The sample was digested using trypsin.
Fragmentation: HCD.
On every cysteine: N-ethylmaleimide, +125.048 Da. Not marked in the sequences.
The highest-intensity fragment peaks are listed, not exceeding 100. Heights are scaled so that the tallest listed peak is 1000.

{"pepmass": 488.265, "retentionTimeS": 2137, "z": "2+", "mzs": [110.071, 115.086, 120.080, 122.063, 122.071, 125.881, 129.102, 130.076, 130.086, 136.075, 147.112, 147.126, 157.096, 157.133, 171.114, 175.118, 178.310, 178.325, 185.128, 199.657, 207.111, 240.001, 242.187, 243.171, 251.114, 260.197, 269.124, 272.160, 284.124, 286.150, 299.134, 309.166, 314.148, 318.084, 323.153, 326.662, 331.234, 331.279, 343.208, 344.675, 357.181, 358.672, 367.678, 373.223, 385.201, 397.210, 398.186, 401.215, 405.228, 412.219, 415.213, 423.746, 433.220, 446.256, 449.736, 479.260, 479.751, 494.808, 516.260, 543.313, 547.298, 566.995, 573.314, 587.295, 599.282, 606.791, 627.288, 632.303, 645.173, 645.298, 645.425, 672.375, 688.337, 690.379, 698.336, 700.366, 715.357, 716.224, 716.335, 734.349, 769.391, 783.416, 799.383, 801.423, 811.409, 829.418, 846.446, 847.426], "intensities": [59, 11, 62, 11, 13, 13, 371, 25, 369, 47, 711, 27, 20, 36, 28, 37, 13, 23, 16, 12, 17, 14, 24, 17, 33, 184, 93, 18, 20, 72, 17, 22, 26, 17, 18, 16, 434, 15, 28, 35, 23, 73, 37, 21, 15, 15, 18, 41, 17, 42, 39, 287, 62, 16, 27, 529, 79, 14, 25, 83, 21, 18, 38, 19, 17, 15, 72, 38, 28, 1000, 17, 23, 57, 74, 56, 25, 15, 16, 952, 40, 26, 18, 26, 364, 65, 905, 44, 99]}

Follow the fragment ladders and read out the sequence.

The precursor appears at m/z 488.265 with charge 2+; its neutral mass is 974.515 Da.

The y series goes from the C-terminus, and its starting value is water plus a proton (19.018):
y1 147.112: +128.094 = K
y2 260.197: +113.085 = L/I
y3 331.234: +71.037 = A
y4 446.256: +115.022 = D
y5 543.313: +97.057 = P
y6 690.379: +147.066 = F
Taking the last y ion from MH+ leaves 285.14 = perhaps E + R, or V + W (order unknown)

b ions: N-terminus first, starting mass one proton (1.007):
b2 286.150: +285.143 = perhaps E + R, or V + W (order unknown)
b3 433.220: +147.070 = F
b5 645.298: +212.078 = perhaps D + P (order unknown)
b6 716.335: +71.037 = A
b7 829.418: +113.083 = L/I
End of the b ladder to MH+ - H2O: 128.09 = K

Putting the steps together: <285.143>FPDALK. This is not a full sequence. Each L may be isoleucine.

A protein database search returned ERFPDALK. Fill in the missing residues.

ER weighs 285.144, for the gap of 285.143.
Calculated mass 974.519 Da; observed 974.515 Da.

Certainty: 0.99
Peak identities:
ion	m/z
y1	147.112
y2	260.197
y3	331.234
y4	446.256
y5	543.313
y5^2+	272.160
y6	690.379
y7^2+	423.746
b2	286.150
b3	433.220
b5	645.298
b5^2+	323.153
b6	716.335
b6^2+	358.672
b7	829.418
b7^2+	415.213
y1-H2O	129.102
y1-NH3	130.086
y2-H2O	242.187
y2-NH3	243.171
y6-H2O	672.375
b2-NH3	269.124
b5-H2O	627.288
b5-H2O^2+	314.148
b7-H2O	811.409
a3	405.228
a6	688.337
a7	801.423
p-H2O^2+	479.260
p-NH3^2+	479.751
internal-AL-CO	157.133
internal-AL	185.128
internal-PDA	284.124
internal-PDAL	397.210
immonium F	120.080